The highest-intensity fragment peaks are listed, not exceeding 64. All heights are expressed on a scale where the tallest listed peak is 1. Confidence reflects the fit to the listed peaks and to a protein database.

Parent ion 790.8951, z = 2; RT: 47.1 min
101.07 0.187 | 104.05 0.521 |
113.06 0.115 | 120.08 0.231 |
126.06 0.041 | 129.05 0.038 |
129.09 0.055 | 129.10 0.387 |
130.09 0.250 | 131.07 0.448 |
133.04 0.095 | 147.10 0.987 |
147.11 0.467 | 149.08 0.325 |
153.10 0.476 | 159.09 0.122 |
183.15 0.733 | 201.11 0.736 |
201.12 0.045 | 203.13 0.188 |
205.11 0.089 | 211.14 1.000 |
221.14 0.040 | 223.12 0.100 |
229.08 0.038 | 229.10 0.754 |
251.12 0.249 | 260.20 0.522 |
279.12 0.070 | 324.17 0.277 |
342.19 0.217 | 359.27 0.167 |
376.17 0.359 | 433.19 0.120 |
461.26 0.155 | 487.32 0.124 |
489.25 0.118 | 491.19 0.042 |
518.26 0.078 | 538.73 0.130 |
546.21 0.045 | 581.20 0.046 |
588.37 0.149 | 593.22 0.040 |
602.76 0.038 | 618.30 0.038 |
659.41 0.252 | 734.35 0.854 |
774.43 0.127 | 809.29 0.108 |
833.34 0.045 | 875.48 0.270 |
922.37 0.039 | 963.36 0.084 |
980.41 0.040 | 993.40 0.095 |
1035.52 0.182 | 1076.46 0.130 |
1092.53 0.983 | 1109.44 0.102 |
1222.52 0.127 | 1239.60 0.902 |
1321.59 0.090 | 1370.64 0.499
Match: LPMFGC(cam)TDATQVLK - 99%
Modified residues: carbamidomethylation on C6
Share of listed intensity explained: 77%
Cleavages seen: 13 of 13
Precursor neutral mass: 1579.776 Da
Order not fixed by the main ion series: none
Peaks accounted for: imm. Q (101.07) | imm. M (104.05) | imm. F (120.08) | y1-H2O (129.10) | y1-NH3 (130.09) | imm. C(cam) (133.04) | y1 (147.11) | a2 (183.15) | int(PM-CO) (201.11) | b2 (211.14) | int(PM) (229.10) | int(MF-CO) (251.12) | y2 (260.20) | int(MF) (279.12) | b3-H2O (324.17) | b3 (342.19) | y3 (359.27) | int(PMF) (376.17) | int(PMFG) (433.19) | a4 (461.26) | y4 (487.32) | b4 (489.25) | y9²⁺ (518.26) | y5 (588.37) | int(PMFGC(cam)) (593.22) | y6 (659.41) | y13²⁺ (734.35) | y7 (774.43) | y8 (875.48) | b8 (922.37) | b9 (993.40) | y9 (1035.52) | b10-H2O (1076.46) | y10 (1092.53) | b11 (1222.52) | y11 (1239.60) | b12 (1321.59) | y12 (1370.64)

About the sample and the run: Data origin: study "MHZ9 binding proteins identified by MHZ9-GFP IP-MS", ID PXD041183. Sampled organism(s): Oryza sativa. Recorded for this sample: material: etiolated seedlings; treatment: ethylene; dose: 10 μL/L; time: 8 h ethylene, 2-day-old seedlings; extract: GFP-Trap immunoprecipitation. The sample was digested using trypsin. Acquisition instrument: Q Exactive.